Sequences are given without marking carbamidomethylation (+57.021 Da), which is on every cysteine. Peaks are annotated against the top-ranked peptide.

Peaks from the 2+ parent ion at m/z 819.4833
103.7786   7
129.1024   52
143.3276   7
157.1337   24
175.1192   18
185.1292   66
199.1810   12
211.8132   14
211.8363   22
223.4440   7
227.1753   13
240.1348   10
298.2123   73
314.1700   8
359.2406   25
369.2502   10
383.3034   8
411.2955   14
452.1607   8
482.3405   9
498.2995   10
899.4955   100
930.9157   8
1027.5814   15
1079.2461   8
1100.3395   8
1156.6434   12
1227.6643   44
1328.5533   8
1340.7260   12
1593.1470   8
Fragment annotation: 175.1192 y1+, 359.2406 y3+, 899.4955 y9+, 1027.5814 y10+, 1156.6434 y11+, 1227.6643 y12+, 185.1292 b2+, 298.2123 b3+, 411.2955 b4+, 482.3405 b5+, 157.1337 a2+, 383.3034 a4+, 199.1810 int LI-CO, 227.1753 int LI, 314.1700 int IAE
Likeliest peptide: ALIIAEKPSVAADIAR 0.99
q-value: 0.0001
Protein's organism: Cupriavidus necator
Residues the ladder does not order: A1-L2, P8-D13, I14-A15

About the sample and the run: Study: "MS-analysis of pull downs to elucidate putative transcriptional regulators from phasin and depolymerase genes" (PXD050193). The sample comes from Cupriavidus necator H16. The sample: strain: Re2058/pCB113 (derived from H16); material: promoter pull-down eluate from crude protein extract; medium: mineral salts medium with canola oil and urea; treatment: promoter DNA pull-down. Enzymatic digestion was performed using trypsin. For these measurements the instrument was Q Exactive HF. These are deconvoluted peaks, so an ion of higher charge, the precursor included, can appear at its 1+ m/z.